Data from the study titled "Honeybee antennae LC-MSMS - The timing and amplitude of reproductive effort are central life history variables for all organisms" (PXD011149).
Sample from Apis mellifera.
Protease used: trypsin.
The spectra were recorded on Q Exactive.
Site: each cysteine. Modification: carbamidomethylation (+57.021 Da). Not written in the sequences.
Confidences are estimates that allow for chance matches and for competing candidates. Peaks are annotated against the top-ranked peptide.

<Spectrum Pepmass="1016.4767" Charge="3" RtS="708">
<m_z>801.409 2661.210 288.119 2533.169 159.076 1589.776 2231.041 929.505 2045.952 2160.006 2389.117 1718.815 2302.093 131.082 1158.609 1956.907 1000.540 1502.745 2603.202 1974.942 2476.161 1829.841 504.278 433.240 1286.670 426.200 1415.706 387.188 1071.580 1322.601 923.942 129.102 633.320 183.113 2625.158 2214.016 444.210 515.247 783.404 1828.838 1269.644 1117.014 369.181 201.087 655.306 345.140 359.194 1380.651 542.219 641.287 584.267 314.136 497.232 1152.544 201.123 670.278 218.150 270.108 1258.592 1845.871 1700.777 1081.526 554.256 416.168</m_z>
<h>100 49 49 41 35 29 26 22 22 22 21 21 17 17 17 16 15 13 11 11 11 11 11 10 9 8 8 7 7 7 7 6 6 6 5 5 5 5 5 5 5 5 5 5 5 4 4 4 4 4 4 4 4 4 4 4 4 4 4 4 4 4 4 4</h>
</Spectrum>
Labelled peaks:
y(2)	218.150
y(4)	433.240
y(5)	504.278
y(6)	633.320
y(8)	801.409
y(9)	929.505
y(10)	1000.540
y(11)	1071.580
y(12)	1158.609
y(13)	1286.670
y(14)	1415.706
y(15)	1502.745
y(16)	1589.776
y(17)	1718.815
y(18) 2+	923.942
y(19)	1974.942
y(21)	2160.006
y(22)	2231.041
y(23)	2302.093
y(24)	2389.117
y(25)	2476.161
y(26)	2533.169
y(28)	2661.210
y(29) 2+	1380.651
b(2)	159.076
b(3)	288.119
b(4)	387.188
b(5)	444.210
b(6)	515.247
y(1)-H2O	129.102
y(2)-NH3	201.123
y(8)-H2O	783.404
y(13)-NH3	1269.644
y(18)-NH3	1829.841
y(19)-H2O	1956.907
y(22)-NH3	2214.016
y(28)-NH3 2+	1322.601
b(3)-H2O	270.108
b(4)-H2O	369.181
b(5)-H2O	426.200
b(6)-H2O	497.232
b(7)-H2O	554.256
b(8)-H2O	641.287
a(2)	131.082
a(4)	359.194
int(AE)	201.087
int(QES)	345.140
int(PAEASQ)	584.267
Ranking: {"SAEVGAGSSAANAQQESSEQSAAKPAEASQAK": 0.99}
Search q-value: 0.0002 | Source protein: Uncharacterized protein (D3XL69) | Taxon: Apis mellifera | Residues the ladder does not order: S1-A2, N12-A13, P25-A26, S29-Q30, A31-K32